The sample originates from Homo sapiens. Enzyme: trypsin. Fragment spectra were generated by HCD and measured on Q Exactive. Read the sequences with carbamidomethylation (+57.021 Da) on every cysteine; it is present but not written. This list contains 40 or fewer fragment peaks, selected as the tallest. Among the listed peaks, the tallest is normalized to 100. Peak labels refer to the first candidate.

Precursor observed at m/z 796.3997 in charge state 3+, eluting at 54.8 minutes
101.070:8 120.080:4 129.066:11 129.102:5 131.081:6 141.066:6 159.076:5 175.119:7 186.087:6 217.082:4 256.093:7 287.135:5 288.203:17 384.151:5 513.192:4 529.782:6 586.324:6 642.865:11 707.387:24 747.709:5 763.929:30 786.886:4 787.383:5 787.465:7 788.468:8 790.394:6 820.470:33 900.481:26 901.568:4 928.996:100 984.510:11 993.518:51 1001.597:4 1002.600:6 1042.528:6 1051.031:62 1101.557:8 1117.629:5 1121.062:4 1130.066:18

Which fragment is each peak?
928.996  y_16^2
1051.031  y_18^2
993.518  y_17^2
820.470  y_14^2
763.929  y_13^2
900.481  y_7
707.387  y_12^2
1130.066  y_20^2
288.203  y_2
984.510  y_17-H2O^2
642.865  y_11^2
129.066  b_2
101.070  a_2
1101.557  y_19^2
175.119  y_1
586.324  y_10^2
131.081  internal-GT-CO
790.394  precursor-H2O^3
186.087  b_3
529.782  y_9^2
141.066  internal-GT-H2O
287.135  b_4
384.151  b_5-H2O
159.076  internal-GT
513.192  b_6-H2O
217.082  internal-TD
1121.062  y_20-H2O^2

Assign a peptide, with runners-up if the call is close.
GAGTDEGCLIEILASRTPEEIR
Posterior probability: 99%

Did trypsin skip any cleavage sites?
The missed-cleavage count is 1, with no cut after R16.

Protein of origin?
Annexin A4 (ANXA4, P09525), residues 101 to 122.

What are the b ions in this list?
b2, b3 and b4.

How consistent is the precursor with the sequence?
Against the calculated m/z of 796.4006, the error is -1.1 ppm.